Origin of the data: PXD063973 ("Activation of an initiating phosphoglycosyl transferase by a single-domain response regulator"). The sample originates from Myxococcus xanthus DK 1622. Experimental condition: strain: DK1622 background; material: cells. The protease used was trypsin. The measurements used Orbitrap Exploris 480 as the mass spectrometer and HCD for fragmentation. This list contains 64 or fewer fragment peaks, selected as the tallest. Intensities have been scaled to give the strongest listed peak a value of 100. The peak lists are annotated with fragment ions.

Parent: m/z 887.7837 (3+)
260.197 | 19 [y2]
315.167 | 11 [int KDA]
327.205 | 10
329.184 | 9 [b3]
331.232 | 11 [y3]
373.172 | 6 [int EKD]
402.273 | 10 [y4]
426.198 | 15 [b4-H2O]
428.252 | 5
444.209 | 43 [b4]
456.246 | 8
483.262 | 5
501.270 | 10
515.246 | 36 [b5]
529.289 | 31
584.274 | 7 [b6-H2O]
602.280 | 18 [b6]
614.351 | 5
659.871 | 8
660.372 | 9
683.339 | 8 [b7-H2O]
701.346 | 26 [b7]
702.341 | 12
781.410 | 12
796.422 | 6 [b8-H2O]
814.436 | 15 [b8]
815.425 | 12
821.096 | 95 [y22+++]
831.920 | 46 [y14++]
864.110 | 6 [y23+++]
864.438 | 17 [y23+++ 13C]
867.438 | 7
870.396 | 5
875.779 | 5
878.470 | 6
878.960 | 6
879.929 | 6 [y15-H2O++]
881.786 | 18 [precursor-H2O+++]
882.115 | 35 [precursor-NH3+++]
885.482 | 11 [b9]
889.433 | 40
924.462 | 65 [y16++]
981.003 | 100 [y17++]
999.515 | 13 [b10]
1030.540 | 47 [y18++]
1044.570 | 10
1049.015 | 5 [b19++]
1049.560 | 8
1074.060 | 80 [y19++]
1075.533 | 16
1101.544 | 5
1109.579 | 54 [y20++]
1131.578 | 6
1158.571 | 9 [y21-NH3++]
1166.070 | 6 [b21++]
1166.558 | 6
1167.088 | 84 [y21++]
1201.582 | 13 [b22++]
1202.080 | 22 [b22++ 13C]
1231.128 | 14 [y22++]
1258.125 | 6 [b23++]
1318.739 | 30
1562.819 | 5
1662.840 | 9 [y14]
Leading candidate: AEKDASVLANPQSEEERELYAAIK
ID confidence: near certain, 99%
Competing matches: nothing close
Modifications: none | Calculated monoisotopic mass: 2660.3293 Da | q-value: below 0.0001 | Protein's organism: Myxococcus xanthus | Precursor neutral mass: 2660.329 Da